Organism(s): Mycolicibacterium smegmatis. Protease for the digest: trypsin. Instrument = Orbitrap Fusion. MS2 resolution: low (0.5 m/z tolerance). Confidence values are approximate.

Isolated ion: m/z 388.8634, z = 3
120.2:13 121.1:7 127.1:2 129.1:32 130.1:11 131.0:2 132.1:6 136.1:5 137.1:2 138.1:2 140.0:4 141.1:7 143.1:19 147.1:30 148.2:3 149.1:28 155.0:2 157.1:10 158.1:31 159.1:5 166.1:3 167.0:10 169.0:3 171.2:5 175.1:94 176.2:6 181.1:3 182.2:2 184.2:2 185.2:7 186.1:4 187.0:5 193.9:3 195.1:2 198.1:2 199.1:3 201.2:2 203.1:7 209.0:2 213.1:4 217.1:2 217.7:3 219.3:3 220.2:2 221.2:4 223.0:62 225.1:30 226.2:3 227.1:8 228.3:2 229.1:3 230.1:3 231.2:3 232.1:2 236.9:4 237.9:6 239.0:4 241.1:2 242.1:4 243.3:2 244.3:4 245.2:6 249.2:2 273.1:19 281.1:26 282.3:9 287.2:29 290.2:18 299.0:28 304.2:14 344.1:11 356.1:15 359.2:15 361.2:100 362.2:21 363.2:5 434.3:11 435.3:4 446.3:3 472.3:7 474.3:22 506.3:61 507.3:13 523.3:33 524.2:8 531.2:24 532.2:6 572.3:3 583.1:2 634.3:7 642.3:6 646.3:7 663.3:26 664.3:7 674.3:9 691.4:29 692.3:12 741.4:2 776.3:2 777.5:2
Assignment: FRSDQGLADR (confidence 0.99)
Mods: none | Error: +0.0 ppm | Taxon: Mycolicibacterium smegmatis
Ions assigned: 175.1 y1 | 290.2 y2 | 361.2 y3 | 474.3 y4 | 531.2 y5 | 304.2 b2 | 506.3 b4 | 634.3 b5 | 691.4 b6 | 157.1 y1-H2O | 158.1 y1-NH3 | 273.1 y2-NH3 | 344.1 y3-NH3 | 287.2 b2-NH3 | 674.3 b6-NH3 | 362.2 y3 isotope | 507.3 b4 isotope | 532.2 y5 isotope | 692.3 b6 isotope